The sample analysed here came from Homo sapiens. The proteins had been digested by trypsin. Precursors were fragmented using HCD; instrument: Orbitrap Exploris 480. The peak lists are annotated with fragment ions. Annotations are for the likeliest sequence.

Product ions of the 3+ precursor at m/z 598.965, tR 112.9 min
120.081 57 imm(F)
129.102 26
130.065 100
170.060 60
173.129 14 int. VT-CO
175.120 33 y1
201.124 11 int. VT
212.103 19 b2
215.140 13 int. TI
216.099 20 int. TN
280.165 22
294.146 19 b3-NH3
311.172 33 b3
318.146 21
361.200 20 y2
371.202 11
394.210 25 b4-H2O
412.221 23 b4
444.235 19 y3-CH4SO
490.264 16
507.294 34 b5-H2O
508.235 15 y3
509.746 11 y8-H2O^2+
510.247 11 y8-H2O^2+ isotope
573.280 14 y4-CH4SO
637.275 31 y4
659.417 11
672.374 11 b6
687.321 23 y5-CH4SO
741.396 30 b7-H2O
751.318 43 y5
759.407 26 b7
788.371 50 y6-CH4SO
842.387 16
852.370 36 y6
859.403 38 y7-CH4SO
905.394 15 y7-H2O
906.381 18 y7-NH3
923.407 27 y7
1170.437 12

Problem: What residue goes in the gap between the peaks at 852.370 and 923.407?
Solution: Observed difference: 71.037. Matching residue: alanine (A). Residue mass: 71.037.

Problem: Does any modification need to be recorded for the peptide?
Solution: Yes, it carries oxidation on M13.

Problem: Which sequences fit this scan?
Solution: NPVTIFSLATNEM(+15.99)WR [99%]

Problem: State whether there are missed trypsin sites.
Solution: Zero missed sites.

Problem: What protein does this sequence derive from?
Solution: Single-stranded DNA-binding protein, mitochondrial (SSBP1, Q04837), residues 52 to 66.